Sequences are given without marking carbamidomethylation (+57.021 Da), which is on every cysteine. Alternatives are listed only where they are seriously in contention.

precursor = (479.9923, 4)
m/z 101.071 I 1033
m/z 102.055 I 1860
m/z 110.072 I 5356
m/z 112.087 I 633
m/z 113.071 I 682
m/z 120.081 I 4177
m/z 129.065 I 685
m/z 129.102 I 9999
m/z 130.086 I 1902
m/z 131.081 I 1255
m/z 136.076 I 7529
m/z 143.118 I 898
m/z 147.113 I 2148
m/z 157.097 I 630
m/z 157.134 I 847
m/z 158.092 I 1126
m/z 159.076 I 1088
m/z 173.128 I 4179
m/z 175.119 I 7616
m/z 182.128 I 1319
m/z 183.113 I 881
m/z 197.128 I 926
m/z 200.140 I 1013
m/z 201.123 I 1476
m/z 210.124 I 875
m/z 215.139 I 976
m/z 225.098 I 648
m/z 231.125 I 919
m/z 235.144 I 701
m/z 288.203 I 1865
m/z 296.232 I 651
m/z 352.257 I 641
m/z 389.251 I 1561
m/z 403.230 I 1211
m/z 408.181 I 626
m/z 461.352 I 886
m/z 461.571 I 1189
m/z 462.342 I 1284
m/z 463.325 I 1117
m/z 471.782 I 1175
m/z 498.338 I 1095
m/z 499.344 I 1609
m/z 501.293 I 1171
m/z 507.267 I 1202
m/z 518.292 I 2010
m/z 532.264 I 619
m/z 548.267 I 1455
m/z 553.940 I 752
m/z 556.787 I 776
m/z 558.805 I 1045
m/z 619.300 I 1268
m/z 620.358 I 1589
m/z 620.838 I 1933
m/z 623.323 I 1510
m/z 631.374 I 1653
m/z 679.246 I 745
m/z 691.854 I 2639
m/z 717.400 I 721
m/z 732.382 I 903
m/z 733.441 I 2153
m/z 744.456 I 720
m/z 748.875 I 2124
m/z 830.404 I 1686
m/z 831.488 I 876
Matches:
#1 TGVYNHEDRIISELDR (99%)
Formula: C81H129N25O29
Calculated mass: 1915.9388 Da
Share of listed intensity explained: 39%
Backbone bonds with an ion: 11 of 15
Protein: Centrosomal protein of 120 kDa (CEP120, Q8N960)
Protein's organism: Homo sapiens
Interpreted peaks:
mz,ion
175.119,y1
403.230,y3
619.300,y5
732.382,y6
501.293,y8^2+
558.805,y9^2+
623.323,y10^2+
691.854,y11^2+
461.571,y11^3+
748.875,y12^2+
830.404,y13^2+
553.940,y13^3+
159.076,b2
158.092,y1-NH3
131.081,a2
102.055,Imm-E
110.072,Imm-H
112.087,Imm-R-NH3
136.076,Imm-Y

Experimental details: Sample species: Homo sapiens. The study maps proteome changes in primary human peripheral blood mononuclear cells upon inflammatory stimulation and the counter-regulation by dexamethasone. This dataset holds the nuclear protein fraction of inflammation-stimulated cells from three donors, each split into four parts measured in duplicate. Sample conditions: material: peripheral blood mononuclear cells; treatment: inflammatory stimulation; extract: nuclear proteins; method: Q Exactive LC-MS/MS. Proteins were cut into peptides with trypsin. The technique used to fragment the peptides was HCD.